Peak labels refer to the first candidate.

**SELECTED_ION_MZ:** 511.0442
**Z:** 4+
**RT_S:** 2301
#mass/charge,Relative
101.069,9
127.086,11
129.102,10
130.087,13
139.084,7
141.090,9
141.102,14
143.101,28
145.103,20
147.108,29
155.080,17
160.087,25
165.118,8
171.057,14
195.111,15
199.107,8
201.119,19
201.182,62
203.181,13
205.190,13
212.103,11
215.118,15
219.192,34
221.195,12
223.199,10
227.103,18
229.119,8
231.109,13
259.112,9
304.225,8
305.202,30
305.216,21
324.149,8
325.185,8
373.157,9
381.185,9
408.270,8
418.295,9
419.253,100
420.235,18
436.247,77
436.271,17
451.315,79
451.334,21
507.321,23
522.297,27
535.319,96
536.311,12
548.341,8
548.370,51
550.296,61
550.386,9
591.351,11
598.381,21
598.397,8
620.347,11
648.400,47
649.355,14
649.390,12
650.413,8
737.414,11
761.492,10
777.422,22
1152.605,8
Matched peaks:
imm. Q	101.069
b(1)+	419.253
y(1)+	451.315
a(2)+	522.297
y(2)+	548.370
b(2)+	550.296
b(3)+	649.355
b(4)+	777.422
Best candidate: [iTRAQ8plex]-NMVQFNLQTLPK[iTRAQ8plex]
Confidence in the match: 0.99
Theoretical neutral mass: 2040.1651 Da | Precursor error: -8.5 ppm | Intensity explained: 27% | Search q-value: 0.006 | From protein: Eukaryotic translation initiation factor 3 subunit D (Eif3d, O70194) | Order not fixed by the main ion series: F5-L10

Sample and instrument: Organism: Mus musculus. Experimental condition: material: cultured fibroblast cells; time: 24 h treatment; medium: DMEM with 10% fetal bovine serum; mixed in run: normal NIH-3T3 and Ras-transformed NIH-3T3 cells treated with vehicle (DMSO), geldanamycin, PU-H71 or pochoxime A. Protein cleavage by trypsin. MS/MS acquired on TripleTOF 5600.